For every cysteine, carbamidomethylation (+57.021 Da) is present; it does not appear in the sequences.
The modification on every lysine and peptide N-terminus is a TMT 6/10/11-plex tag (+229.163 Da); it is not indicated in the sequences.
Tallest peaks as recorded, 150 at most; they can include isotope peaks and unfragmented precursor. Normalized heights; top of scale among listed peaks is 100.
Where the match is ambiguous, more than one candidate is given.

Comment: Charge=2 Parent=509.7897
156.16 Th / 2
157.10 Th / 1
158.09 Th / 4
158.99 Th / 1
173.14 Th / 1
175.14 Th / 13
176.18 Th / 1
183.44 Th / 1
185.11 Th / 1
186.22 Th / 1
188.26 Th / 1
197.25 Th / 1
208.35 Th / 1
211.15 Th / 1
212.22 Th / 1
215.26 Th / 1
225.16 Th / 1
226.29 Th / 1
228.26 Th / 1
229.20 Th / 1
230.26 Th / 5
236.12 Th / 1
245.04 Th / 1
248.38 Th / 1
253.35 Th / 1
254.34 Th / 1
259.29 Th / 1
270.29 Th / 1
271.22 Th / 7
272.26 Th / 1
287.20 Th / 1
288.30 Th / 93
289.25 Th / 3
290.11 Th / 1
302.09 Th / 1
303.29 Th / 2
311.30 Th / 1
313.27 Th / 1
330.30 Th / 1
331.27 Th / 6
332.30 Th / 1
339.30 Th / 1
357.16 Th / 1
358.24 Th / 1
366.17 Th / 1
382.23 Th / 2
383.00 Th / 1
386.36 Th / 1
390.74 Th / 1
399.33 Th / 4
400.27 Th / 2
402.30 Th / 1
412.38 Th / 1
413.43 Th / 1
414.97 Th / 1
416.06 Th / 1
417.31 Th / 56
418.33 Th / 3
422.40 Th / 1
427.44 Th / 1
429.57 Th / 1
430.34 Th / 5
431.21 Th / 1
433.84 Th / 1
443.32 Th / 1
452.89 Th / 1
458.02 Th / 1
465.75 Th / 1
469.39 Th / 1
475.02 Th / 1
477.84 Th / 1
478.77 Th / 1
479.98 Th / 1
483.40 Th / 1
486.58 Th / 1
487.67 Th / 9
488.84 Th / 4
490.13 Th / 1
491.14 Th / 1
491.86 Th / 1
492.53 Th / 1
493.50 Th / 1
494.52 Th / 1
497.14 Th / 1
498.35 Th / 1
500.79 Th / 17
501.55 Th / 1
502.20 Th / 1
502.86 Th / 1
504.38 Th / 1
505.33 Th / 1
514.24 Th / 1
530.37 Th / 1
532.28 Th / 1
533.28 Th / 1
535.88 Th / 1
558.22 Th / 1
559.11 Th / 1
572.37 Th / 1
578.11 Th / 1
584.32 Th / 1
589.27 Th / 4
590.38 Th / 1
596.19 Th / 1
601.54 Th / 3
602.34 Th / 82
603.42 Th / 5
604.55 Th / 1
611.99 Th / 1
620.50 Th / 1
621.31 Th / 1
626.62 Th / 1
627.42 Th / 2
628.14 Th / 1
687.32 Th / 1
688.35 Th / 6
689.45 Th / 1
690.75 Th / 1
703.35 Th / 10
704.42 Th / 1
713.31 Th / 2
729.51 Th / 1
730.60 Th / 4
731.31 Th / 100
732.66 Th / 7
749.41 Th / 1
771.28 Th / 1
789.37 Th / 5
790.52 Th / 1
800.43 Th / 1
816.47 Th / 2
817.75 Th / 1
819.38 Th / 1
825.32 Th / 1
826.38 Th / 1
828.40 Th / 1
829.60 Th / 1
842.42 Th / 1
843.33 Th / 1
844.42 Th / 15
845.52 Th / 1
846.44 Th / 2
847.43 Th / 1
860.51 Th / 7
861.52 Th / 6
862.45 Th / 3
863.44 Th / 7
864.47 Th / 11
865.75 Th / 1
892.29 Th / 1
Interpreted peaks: 175.14: y1 +R; 288.30: y2 +L; 417.31: y3 +E; 589.27: y5 +GD; 688.35: y6 +V; 331.27: b1 +T; 430.34: b2 +V; 602.34: b4 +GD; 731.31: b5 +E; 844.42: b6 +L; 158.09: y1-NH3; 271.22: y2-NH3; 399.33: y3-H2O; 703.35: a5; 816.47: a6; 500.79: parent-H2O²⁺; 400.27: y3-H2O isotope; 418.33: y3 isotope; 431.21: b2 isotope; 590.38: y5 isotope; 603.42: b4 isotope; 689.45: y6 isotope; 845.52: b6 isotope
Best match: TVGDELR
How sure: 0.99
Modified residues: only the fixed ones
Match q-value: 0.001
From protein: Ribonuclease TUDOR 1 (PAPYR_394, A0ABQ8UVL2)
Protein positions: 616-622
Precursor neutral mass: 1017.565 Da

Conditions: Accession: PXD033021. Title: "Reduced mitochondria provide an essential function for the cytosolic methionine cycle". The sample comes from Paratrimastix pyriformis. Recorded for this sample: material: cells; tmt channels: differential centrifugation subcellular fractions (LOPIT). The enzyme used for digestion was trypsin. Tandem mass spectra were obtained on Orbitrap Fusion by means of CID fragmentation. The fragment scans are low resolution (about ±0.5 m/z).